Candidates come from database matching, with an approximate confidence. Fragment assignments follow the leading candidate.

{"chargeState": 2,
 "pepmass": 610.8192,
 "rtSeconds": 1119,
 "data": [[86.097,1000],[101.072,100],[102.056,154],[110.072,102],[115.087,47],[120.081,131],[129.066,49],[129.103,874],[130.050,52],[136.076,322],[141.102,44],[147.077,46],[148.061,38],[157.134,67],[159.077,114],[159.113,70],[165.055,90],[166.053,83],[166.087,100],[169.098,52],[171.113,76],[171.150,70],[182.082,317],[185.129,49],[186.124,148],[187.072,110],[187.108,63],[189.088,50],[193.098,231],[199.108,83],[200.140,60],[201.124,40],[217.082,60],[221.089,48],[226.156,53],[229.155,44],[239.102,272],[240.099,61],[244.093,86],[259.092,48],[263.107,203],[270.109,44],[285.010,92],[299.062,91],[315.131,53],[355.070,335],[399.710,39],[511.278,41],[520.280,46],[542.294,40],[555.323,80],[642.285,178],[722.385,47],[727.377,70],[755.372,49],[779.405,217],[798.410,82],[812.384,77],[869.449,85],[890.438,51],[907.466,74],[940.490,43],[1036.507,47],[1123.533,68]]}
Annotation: 182.082 y1 +Y, 239.102 y2 +G, 187.072 b2 +DA, 244.093 b3 +G, 315.131 b4 +A, 542.294 b6 +KV, 727.377 b8 +GQ, 798.410 b9 +A, 399.710 b9²⁺, 869.449 b10 +A, 520.280 b12²⁺ +IG, 511.278 b12-H2O²⁺, 159.077 a2, 86.097 Imm-L/I, 101.072 Imm-Q, 136.076 Imm-Y
Best candidate: DAGAKVGQAAIGY (confident)
Modified residues: none
Molecular formula: C53H85N15O18
Calculated mass: 1219.6197 Da
Error: +3.4 ppm
Explained intensity: 36%
Bonds covered: 9 of 12
Neutral mass: 1219.624 Da
Residues the ladder does not order: D1-A2, K5-V6, G7-Q8
Apparently also in the isolation window: VSEQGSARELF, charge 2, m/z 611.81; its peaks: 166.087 y1, 187.108 b2, 722.385 y6, 779.405 y7, 907.466 y8, 1036.507 y9, 1123.533 y10

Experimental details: The sample was sourced from Nitrospira moscoviensis. Recorded for this sample: strain: M-1; genome: NZ_CP011801.1; material: cells; medium: NOB mineral salts medium with nitrite; setting: membrane bioreactor, steady state; extract: membrane protein fraction (DDM solubilised). Digestion: chymotrypsin. Data acquired on Q Exactive.